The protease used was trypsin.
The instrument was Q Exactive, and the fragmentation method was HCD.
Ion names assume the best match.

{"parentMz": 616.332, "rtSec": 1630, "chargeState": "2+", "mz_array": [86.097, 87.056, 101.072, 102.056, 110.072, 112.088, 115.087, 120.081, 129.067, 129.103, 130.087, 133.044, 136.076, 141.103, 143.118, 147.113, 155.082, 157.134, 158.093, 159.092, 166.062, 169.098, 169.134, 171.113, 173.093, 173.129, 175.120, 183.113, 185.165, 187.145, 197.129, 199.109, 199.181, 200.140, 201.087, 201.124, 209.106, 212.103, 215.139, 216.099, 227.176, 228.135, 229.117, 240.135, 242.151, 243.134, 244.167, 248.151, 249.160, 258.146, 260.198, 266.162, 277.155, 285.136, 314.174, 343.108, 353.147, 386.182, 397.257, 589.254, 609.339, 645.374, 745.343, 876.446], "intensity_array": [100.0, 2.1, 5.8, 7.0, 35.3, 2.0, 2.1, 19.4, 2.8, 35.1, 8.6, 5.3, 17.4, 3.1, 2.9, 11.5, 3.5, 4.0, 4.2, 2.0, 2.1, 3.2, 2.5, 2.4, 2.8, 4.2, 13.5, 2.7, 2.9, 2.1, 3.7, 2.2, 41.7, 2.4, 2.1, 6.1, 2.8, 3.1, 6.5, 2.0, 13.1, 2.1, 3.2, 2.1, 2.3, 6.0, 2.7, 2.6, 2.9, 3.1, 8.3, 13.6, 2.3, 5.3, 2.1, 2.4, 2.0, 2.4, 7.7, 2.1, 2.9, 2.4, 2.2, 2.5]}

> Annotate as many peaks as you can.
y2 +KL at 260.198, y3 +H at 397.257, y5 +TF at 645.374, y7 +AC(cam) at 876.446, b2 +LL at 227.176, a2 at 199.181, internal-EA-CO at 173.093, internal-EA at 201.087, internal-LE-CO at 215.139, internal-LE at 243.134, internal-HK at 266.162, internal-FH at 285.136, internal-LEA at 314.174, internal-TFH at 386.182, immonium L/I at 86.097, immonium E at 102.056, immonium H at 110.072, immonium F at 120.081, immonium C(cam) at 133.044

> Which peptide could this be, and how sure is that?
LLEAC(cam)TFHKL
Est. probability: 0.95

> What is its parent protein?
Transferrin-like domain-containing protein (Tf, H0UWJ0, Cavia porcellus), residues 687 to 696.

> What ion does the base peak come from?
The peak at m/z 86.097 is assigned to immonium L/I, which represents the immonium ion of leucine or isoleucine.